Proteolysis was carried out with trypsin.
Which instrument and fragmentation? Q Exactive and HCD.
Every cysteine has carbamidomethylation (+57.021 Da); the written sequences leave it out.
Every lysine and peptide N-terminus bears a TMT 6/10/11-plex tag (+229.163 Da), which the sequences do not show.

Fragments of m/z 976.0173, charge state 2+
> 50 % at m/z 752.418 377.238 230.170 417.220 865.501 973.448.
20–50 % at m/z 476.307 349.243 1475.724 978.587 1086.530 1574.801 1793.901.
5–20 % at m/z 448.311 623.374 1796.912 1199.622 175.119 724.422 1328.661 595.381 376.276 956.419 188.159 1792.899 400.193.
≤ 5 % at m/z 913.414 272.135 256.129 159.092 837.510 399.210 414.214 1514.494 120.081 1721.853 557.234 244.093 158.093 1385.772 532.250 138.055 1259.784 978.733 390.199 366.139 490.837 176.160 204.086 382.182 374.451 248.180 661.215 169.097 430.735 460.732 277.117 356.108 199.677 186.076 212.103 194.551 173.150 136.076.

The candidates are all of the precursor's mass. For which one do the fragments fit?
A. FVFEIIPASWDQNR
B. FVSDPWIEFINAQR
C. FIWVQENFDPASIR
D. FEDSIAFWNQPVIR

Option A.

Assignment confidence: 99%
Assigned peaks:
175.119: y1+
417.220: y3+
532.250: y4+
973.448: y8+
1086.530: y9+
1199.622: y10+
1328.661: y11+
1475.724: y12+
1574.801: y13+
377.238: b1+
476.307: b2+
623.374: b3+
752.418: b4+
865.501: b5+
978.587: b6+
158.093: y1-NH3+
272.135: y2-NH3+
399.210: y3-H2O+
400.193: y3-NH3+
956.419: y8-NH3+
349.243: a1+
448.311: a2+
595.381: a3+
724.422: a4+
837.510: a5+
169.097: int(PA)
244.093: int(DQ)
256.129: int(PAS)
277.117: int(FE)
390.199: int(FEI)
557.234: int(PASWD)
120.081: immonium F
159.092: immonium W
230.170: intact tag